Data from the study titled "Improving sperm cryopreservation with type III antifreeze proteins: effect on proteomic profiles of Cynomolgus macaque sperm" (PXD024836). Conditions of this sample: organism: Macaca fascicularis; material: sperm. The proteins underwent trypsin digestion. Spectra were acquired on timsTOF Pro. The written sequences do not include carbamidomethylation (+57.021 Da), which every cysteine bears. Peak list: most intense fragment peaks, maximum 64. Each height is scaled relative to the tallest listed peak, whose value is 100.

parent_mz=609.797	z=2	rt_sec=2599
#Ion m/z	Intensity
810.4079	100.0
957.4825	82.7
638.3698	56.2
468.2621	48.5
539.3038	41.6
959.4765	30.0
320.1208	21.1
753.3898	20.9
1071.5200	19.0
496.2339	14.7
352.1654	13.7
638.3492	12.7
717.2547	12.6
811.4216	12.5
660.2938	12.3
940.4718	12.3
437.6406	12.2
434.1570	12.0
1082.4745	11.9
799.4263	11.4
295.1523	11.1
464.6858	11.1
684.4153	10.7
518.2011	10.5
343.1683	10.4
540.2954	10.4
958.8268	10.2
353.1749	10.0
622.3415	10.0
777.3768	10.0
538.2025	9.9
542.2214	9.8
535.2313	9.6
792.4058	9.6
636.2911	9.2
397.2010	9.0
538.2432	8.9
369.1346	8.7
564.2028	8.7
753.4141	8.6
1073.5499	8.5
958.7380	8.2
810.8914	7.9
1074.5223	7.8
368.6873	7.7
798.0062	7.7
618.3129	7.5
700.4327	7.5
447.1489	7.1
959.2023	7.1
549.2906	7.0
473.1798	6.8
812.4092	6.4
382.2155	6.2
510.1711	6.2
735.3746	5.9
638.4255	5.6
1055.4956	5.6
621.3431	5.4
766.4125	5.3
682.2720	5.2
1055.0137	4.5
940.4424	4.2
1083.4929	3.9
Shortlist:
* FNFGDVAVGHR 99%
Bonds covered: 7 of 10; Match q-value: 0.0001
Ions assigned:
295.15,y2-NH3
320.12,internal-FGD
352.17,y3-NH3
368.69,y7-NH3++
397.20,y8-NH3++
468.26,y4
539.30,y5
564.20,b5-NH3
621.34,y6-NH3
638.37,y6
735.37,y7-H2O
753.39,y7
792.41,y8-H2O
810.41,y8
940.47,y9-NH3
957.48,y9
1071.52,y10